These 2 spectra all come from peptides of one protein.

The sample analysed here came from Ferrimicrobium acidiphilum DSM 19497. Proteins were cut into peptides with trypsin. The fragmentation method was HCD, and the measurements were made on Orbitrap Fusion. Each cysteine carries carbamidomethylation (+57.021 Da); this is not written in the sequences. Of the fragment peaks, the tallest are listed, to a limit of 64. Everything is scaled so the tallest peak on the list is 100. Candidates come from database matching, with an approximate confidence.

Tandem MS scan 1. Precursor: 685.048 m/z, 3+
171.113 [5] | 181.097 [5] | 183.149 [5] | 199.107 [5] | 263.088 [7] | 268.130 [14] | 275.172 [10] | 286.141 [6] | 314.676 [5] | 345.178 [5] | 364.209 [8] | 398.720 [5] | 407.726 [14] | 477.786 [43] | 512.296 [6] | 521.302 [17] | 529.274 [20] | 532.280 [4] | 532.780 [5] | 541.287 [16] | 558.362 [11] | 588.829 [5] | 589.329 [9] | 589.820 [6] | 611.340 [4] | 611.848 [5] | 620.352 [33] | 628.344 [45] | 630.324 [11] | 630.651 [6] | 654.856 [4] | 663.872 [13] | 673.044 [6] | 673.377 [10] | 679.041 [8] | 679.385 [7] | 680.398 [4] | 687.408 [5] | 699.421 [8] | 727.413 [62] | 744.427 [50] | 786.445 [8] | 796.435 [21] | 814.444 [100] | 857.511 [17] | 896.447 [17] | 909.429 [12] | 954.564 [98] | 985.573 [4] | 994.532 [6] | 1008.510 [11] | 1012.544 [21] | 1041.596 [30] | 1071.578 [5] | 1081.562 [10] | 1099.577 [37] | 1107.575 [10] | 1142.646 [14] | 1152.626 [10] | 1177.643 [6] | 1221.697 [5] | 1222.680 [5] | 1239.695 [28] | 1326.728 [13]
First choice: RSGVEVVSPTSPLGQ[Deamidated]ALVGAK, confident, 98%
Peak assignments: 171.113: LG internal; 181.097: PT-H2O internal; 199.107: PT internal; 268.130: GVE-H2O internal; 275.172: y3; 286.141: GVE internal; 314.676: b6 2+; 364.209: b7 2+; 398.720: b8-H2O 2+; 407.726: b8 2+; 477.786: y10 2+; 512.296: y11-H2O 2+; 521.302: y11 2+; 529.274: b5; 541.287: b11-H2O 2+; 558.362: y6; 620.352: y13 2+; 628.344: b6; 663.872: y14 2+; 679.041: parent-H2O 3+; 687.408: y7; 699.421: a7; 727.413: b7; 744.427: y8; 786.445: a8; 796.435: b8-H2O; 814.444: b8; 857.511: y9; 954.564: y10; 994.532: b10-H2O; 1012.544: b10; 1041.596: y11; 1071.578: a11; 1081.562: b11-H2O; 1099.577: b11; 1142.646: y12; 1221.697: y13-H2O; 1222.680: y13-NH3; 1239.695: y13; 1326.728: y14

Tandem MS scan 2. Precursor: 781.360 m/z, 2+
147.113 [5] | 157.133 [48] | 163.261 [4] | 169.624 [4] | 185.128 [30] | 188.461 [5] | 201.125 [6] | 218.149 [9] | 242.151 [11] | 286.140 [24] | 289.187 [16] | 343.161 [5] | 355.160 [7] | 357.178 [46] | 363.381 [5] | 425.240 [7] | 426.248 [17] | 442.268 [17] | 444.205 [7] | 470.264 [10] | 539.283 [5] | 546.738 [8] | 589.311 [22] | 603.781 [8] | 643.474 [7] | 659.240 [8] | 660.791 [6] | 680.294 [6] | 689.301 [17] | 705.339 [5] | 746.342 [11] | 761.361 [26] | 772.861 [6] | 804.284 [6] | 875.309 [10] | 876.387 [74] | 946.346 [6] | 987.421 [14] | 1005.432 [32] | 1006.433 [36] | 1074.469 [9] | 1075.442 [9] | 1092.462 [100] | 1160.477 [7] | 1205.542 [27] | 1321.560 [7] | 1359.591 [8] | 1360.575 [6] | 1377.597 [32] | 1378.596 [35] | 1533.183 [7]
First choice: ALGDLSEN[Deamidated]GDYHAAK, confident, 99%
Peak assignments: 147.113: y1; 157.133: a2; 185.128: b2; 201.125: y2-NH3; 218.149: y2; 242.151: b3; 286.140: LGD internal; 289.187: y3; 357.178: b4; 426.248: y4; 442.268: a5; 470.264: b5; 539.283: b6-H2O; 546.738: y10 2+; 589.311: y5; 660.791: y12 2+; 680.294: y13-H2O 2+; 689.301: y13 2+; 761.361: y7; 876.387: y8; 987.421: y9-H2O; 1005.432: y9; 1006.433: y9 isotope; 1075.442: y10-NH3; 1092.462: y10; 1205.542: y11; 1359.591: y13-H2O; 1360.575: y13-NH3; 1377.597: y13; 1378.596: y13 isotope

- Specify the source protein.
  Transcription elongation factor GreA (greA, A0A0D8FW35).

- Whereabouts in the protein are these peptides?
  ALGDLSENGDYHAAK (41-55), RSGVEVVSPTSPLGQALVGAK (116-136).

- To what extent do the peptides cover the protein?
  Out of 160 residues, 36; that is 22%.